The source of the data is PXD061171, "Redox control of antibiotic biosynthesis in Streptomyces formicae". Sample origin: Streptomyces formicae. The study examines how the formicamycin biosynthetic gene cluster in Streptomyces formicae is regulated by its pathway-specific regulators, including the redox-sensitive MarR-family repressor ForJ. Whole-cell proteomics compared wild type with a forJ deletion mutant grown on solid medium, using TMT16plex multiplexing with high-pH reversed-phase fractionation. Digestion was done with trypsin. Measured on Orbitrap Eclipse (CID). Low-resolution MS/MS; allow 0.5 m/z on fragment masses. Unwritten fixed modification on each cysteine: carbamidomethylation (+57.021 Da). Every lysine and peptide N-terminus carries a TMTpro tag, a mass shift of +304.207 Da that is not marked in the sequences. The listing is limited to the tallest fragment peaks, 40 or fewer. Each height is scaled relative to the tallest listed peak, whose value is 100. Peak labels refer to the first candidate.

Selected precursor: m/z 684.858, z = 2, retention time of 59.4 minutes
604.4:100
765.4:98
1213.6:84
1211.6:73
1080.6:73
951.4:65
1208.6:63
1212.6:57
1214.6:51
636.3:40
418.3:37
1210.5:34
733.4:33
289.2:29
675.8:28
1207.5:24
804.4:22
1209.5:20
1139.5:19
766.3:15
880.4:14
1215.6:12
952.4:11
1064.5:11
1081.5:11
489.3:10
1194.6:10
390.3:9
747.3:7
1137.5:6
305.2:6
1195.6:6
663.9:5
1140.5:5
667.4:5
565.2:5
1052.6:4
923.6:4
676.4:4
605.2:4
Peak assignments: 289.2 y3 +GGR | 565.2 y5 +FE | 636.3 y6 +A | 765.4 y7 +E | 880.4 y8 +D | 951.4 y9 +A | 489.3 b2 +LA | 604.4 b3 +D | 733.4 b4 +E | 804.4 b5 +A | 1080.6 b7 +FE | 1137.5 b8 +G | 1194.6 b9 +G | 747.3 y7-H2O | 390.3 a1 | 923.6 a6 | 1052.6 a7 | 418.3 b1 or y4 | 675.8 precursor-H2O^2 | 605.2 b3 isotope | 766.3 y7 isotope | 952.4 y9 isotope | 1081.5 b7 isotope | 1195.6 b9 isotope
Rank 1: LADEAFEGGR [99%]
PTMs: only the fixed ones | Formula: C53[13C]7H94N14[15N]2O20 | Monoisotopic mass: 1367.7006 Da | Intensity explained: 57% | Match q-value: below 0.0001 | From protein: DUF3151 domain-containing protein (KY5_4255, A0A291QCT4) | Protein's organism: Streptomyces formicae | Measured neutral mass: 1367.701 Da | Order taken from the database: F6-E7